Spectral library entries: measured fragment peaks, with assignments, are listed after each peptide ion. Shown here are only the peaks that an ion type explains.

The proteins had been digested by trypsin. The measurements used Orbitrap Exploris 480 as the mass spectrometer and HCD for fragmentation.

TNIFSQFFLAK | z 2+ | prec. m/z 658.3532
120.081 12 imm(F)
129.102 4 y1-H2O
130.086 3 y1-NH3
147.112 6 y1
188.102 7 a2
198.087 4 b2-H2O
199.071 5 b2-NH3
200.139 6 y2-H2O
216.097 100 b2
218.149 10 y2
228.134 2 internal NI
233.164 4 internal IF-CO
261.160 3 internal IF
267.149 1 internal FF-CO
276.133 1 internal QF
295.143 4 internal FF
301.186 2 a3
311.171 2 b3-H2O
312.155 2 b3-NH3
329.181 13 b3
331.233 8 y3
345.155 3 internal FSQ-H2O
363.165 9 internal FSQ
408.227 4 internal FFL
423.200 2 internal QFF
458.238 1 b4-H2O
476.249 1 b4
478.301 11 y4
479.263 1 internal FFLA
510.233 8 internal FSQF
625.370 10 y5
736.400 2 y6-NH3
753.431 4 y6
823.425 1 y7-NH3
840.459 32 y7
969.514 2 y8-H2O
987.526 38 y8
1100.610 13 y9
Reliability: confident, 99%